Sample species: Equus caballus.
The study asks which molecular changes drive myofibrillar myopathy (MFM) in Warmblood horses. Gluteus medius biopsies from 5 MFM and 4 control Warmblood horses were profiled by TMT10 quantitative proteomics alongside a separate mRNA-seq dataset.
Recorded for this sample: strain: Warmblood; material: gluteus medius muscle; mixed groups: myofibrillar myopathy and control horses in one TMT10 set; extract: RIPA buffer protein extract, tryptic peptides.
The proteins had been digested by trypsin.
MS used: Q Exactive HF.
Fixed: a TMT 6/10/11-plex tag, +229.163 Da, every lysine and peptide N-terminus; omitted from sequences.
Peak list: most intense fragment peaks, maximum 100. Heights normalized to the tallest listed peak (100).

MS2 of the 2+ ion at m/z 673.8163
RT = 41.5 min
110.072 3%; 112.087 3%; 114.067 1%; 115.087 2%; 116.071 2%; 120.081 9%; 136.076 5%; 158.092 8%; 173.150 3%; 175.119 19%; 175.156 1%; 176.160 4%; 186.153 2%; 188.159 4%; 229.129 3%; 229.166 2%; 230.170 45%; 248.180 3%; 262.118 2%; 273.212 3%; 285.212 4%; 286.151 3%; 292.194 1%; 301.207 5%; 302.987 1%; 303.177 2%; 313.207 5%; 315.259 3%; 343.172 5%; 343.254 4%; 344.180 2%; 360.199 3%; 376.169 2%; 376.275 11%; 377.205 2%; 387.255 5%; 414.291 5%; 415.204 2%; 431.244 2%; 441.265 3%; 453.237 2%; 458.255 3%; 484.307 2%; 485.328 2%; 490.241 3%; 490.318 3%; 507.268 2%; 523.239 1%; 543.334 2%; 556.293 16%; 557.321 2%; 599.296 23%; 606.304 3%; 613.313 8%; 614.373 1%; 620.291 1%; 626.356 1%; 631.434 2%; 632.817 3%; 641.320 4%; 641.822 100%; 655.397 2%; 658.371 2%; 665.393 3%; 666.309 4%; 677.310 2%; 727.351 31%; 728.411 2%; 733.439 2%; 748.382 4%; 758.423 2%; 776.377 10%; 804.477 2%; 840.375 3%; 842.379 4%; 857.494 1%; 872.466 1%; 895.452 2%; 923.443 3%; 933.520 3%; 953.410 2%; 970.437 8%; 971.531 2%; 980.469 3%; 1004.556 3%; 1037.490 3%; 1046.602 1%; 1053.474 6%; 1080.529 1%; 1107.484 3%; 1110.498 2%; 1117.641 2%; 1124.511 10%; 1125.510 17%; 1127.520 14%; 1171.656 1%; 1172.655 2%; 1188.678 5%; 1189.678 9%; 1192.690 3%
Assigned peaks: 112.09: Imm-R-NH3, 120.08: Imm-F, 136.08: Imm-Y, 158.09: y1-NH3, 175.12: y1, 229.13: y2-NH3, 230.17: tag ion, 262.12: internal FGG, 286.15: y3-NH3, 303.18: y3, 343.17: y4-NH3, 360.20: y4, 377.21: b1, 441.27: b2-CH4SO, 490.24: y5-NH3, 507.27: y5, 556.29: b3-CH4SO, 613.31: b4-CH4SO, 620.29: b3, 641.82: precursor-CH4SO++, 677.31: b4, 727.35: y7, 776.38: b5-CH4SO, 840.38: b5, 842.38: y8, 923.44: b6-CH4SO, 953.41: y9-NH3, 970.44: y9, 980.47: b7-CH4SO, 1037.49: b8-CH4SO
What it could be:
1. M[Oxidation]QDGYFGGAR (99%)
Modifications: oxidation on M1
Mass error: -8.0 ppm
Share of listed intensity explained: 56%
Bonds covered: 8 of 9
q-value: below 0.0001
Protein: Phosphorylase b kinase regulatory subunit (PHKA1, A0A3Q2IC82)
Protein positions: 589-598
Protein's organism: Equus caballus
Observed mass: 1345.618 Da
Probably co-isolated: ALAENSGVK [z=2] - 376.28: y1, 414.29: b2, 485.33: b3, 614.37: b4, 728.41: b5, 733.44: y5, 872.47: b7, 933.52: y7, 971.53: b8, 1046.60: y8